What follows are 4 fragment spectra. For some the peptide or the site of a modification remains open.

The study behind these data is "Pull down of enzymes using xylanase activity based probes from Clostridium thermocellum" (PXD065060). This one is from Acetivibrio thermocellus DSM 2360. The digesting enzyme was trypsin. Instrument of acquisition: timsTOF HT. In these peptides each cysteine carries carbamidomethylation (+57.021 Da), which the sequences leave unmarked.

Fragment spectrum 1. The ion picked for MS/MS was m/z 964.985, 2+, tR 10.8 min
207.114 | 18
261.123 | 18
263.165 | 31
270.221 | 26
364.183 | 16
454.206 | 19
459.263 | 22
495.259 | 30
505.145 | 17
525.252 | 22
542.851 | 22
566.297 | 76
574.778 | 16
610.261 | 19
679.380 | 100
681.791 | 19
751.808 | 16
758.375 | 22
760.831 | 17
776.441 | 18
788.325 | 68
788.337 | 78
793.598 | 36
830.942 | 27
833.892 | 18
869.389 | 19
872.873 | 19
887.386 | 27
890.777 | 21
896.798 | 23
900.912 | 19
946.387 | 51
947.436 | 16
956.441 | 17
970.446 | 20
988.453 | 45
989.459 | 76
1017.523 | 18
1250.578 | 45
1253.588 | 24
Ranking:
- AYFIAIPTSAGTGSEVTPF - 0.85
Organism: Acetivibrio thermocellus
Observed mass: 1927.955 Da
Marked peaks: 207.11 [a2], 364.18 [y3], 495.26 [b4], 566.30 [b5], 679.38 [b6], 776.44 [b7], 947.44 [y10-H2O], 1017.52 [b10-H2O], 1250.58 [y13]

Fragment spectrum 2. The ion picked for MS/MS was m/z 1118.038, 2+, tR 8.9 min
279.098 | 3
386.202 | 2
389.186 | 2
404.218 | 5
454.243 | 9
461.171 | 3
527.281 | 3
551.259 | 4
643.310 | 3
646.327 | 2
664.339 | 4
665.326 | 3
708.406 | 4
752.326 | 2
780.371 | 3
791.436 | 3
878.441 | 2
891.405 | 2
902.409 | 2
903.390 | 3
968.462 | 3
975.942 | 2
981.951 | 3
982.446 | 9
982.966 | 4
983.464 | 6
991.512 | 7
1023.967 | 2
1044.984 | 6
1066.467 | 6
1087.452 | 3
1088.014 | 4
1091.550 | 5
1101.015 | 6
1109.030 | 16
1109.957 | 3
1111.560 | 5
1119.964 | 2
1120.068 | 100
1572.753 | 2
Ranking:
- LGEHNIDVLEGNEQFINAAK with an aluminium ion in place of three protons (+23.958 Da) (unlocalised) - 0.40
Observed mass: 2234.061 Da
Marked peaks: 386.20 [y4-NH3], 551.26 [b5], 646.33 [b6-H2O], 664.34 [b6], 791.44 [y7], 878.44 [b8], 968.46 [y17 2+], 991.51 [b9], 1023.97 [y18-H2O 2+], 1044.98 [b19 2+], 1091.55 [y10], 1109.03 [prec-H2O 2+]

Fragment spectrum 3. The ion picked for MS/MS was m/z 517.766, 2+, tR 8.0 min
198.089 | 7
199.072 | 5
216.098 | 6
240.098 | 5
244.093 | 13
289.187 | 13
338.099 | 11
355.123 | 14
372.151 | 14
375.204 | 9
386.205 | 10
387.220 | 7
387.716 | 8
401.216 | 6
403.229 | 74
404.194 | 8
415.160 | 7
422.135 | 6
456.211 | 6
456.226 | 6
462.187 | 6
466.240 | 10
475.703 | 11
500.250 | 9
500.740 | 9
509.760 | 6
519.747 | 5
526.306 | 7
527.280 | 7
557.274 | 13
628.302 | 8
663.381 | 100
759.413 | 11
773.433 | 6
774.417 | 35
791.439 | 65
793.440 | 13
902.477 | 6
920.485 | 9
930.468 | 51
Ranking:
- NEQFINAAK - 0.99
Organism: Sus scrofa
Observed mass: 1033.517 Da
Marked peaks: 216.10 [a2], 244.09 [b2], 289.19 [y3], 355.12 [b3-NH3], 372.15 [b3], 375.20 [internal-FIN], 386.21 [y4-NH3], 403.23 [y4], 663.38 [y6], 774.42 [y7-NH3], 791.44 [y7], 902.48 [y8-H2O], 920.49 [y8]

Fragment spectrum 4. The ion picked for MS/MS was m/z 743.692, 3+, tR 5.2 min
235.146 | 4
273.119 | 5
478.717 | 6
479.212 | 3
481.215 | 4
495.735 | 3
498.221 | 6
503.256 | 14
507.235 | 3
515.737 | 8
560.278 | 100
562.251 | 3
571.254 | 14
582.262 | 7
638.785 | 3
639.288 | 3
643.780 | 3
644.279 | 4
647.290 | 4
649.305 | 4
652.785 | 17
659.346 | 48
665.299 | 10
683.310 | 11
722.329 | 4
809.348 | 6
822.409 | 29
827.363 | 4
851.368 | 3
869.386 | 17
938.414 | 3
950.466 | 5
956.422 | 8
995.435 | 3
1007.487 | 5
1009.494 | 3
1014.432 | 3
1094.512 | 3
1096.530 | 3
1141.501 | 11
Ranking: not identified
Observed mass: 2228.054 Da